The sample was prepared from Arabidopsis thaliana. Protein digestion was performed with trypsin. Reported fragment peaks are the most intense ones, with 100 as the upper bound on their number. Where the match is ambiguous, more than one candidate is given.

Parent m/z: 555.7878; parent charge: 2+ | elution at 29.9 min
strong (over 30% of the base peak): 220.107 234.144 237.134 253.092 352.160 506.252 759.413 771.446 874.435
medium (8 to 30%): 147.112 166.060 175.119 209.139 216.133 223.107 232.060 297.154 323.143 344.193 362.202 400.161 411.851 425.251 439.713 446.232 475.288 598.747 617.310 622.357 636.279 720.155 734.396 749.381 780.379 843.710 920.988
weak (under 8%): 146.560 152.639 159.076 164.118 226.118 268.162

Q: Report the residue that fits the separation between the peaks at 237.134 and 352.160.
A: The step is 115.026; aspartate (D) has residue mass 115.027 and matches it.

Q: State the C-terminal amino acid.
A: That is lysine (K).

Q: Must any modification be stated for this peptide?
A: No, there is none to report.

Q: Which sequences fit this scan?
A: VHDHFLQSK - near certain, 99%

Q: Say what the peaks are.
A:
m/z 147.112: y1+
m/z 209.139: a2+
m/z 216.133: y2-H2O+
m/z 234.144: y2+
m/z 237.134: b2+
m/z 253.092: int HD
m/z 344.193: y3-H2O+
m/z 352.160: b3+
m/z 362.202: y3+
m/z 400.161: int DHF
m/z 475.288: y4+
m/z 506.252: y8++
m/z 622.357: y5+
m/z 759.413: y6+
m/z 874.435: y7+

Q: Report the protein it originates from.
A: Pentatricopeptide repeat-containing protein At2g15690, mitochondrial (PCMP-H66, Q9ZQE5), residues 258 to 266 (shared; other genes: 3).